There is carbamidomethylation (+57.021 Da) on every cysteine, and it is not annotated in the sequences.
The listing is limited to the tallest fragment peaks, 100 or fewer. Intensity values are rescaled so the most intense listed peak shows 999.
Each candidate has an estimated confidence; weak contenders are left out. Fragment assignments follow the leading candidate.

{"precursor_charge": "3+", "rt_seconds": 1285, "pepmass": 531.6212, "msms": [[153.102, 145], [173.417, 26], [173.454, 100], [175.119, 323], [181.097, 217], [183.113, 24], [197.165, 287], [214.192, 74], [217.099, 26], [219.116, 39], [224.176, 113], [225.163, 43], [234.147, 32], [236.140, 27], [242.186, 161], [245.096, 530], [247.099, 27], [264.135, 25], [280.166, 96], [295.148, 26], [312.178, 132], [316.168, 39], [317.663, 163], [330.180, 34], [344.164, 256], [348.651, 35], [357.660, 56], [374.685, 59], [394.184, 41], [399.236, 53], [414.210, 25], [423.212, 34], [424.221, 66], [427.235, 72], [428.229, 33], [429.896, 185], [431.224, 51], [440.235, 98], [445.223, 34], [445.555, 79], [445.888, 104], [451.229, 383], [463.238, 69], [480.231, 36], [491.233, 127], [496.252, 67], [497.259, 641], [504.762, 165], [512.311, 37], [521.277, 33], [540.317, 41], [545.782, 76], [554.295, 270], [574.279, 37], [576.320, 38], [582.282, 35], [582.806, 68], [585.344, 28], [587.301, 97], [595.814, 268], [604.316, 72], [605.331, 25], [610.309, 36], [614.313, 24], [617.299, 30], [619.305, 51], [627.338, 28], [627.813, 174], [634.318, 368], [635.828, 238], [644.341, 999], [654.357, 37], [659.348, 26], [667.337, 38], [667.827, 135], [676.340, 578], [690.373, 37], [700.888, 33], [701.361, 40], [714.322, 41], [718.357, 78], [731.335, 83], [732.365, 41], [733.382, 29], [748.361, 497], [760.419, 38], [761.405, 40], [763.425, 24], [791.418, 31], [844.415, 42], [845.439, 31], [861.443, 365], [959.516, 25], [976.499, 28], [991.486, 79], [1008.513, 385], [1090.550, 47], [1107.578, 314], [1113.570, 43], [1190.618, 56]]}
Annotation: 175.119 y1, 312.178 y2, 440.235 y3, 497.259 y4, 634.318 y5, 317.663 y5++, 748.361 y6, 374.685 y6++, 861.443 y7, 431.224 y7++, 1008.513 y8, 504.762 y8++, 1107.578 y9, 554.295 y9++, 627.813 y10++, 676.340 y11++, 451.229 y11+++, 242.186 b2, 585.344 b5, 423.212 y3-NH3, 480.231 y4-NH3, 731.335 y6-NH3, 844.415 y7-NH3, 991.486 y8-NH3, 496.252 y8-NH3++, 1090.550 y9-NH3, 545.782 y9-NH3++, 1190.618 y10-CH4SO, 595.814 y10-CH4SO++, 619.305 y10-NH3++, 644.341 y11-CH4SO++, 667.827 y11-NH3++, 224.176 b2-H2O, 225.163 b2-NH3, 701.361 b12-NH3++, 214.192 a2, 217.099 internal PM(ox)-CO, 245.096 internal PM(ox), 344.164 internal PM(ox)V, 491.233 internal PM(ox)VF, 604.316 internal PM(ox)VFL, 718.357 internal PM(ox)VFLN
Peptide candidates:
1) KIPM(ox)VFLNHGQHR [99%]
Mods: oxidation on M4
Molecular formula: C71H113N23O17S
Calculated monoisotopic mass: 1591.8406 Da
Intensity explained: 72%
Bond coverage: 11 of 12
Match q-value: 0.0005
Source protein: 2-hydroxyglutaryl-CoA dehydratase D-component (hgdB, D5RC19)
Taxon: Fusobacterium nucleatum
Precursor neutral mass: 1591.842 Da
Stretches of unproven order: K1-I2

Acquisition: The sample was obtained from Fusobacterium nucleatum subsp. nucleatum ATCC 23726. Recorded for this sample: strain: ATCC 23726. Digested with trypsin. Spectra were acquired by HCD fragmentation; the instrument was Orbitrap Fusion.